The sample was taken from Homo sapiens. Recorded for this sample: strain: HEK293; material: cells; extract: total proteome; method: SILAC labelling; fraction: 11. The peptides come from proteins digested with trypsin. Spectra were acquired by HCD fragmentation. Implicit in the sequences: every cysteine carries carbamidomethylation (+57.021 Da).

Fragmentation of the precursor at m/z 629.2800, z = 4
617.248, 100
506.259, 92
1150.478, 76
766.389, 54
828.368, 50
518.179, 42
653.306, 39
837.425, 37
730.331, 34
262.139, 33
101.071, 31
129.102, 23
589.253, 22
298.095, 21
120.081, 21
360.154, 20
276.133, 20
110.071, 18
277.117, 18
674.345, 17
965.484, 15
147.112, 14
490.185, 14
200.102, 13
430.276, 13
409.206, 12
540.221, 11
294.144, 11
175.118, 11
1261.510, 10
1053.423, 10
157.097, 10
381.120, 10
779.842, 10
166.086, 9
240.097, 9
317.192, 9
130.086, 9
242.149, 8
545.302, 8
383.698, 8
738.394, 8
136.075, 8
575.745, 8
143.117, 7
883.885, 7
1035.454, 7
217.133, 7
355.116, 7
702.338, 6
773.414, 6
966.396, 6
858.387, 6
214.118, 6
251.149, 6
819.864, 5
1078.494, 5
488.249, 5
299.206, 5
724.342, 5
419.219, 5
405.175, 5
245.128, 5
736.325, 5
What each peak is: immonium Q 101.071, immonium H 110.071, immonium F 120.081, y1-H2O 129.102, y1-NH3 130.086, immonium Y 136.075, y1 147.112, int(PF-CO) 217.133, int(LQ) 242.149, int(PF) 245.128, y2 262.139, b2 298.095, b3 355.116, int(FDP) 360.154, int(CGY) 381.120, y3 409.206, y4-H2O 488.249, a4 490.185, y4 506.259, b4 518.179, a5 589.253, b5 617.248, a6 702.338, b6 730.331, y12^2 736.325, y13^2 779.842, y14^2 828.368, b7 858.387, y15-NH3^2 883.885
Candidates, best first:
1. HCGYVLQPSTMRDEAFDPFDK picked at isotope +1: 0.70
2. HCGYVLQ[Deamidated]PSTMRDEAFDPFDK: 0.20
Protein: 1-phosphatidylinositol 4,5-bisphosphate phosphodiesterase gamma-1 (PLCG1, P19174)
Location: 1059-1079
Neutral mass: 2513.091 Da (M+1 peak)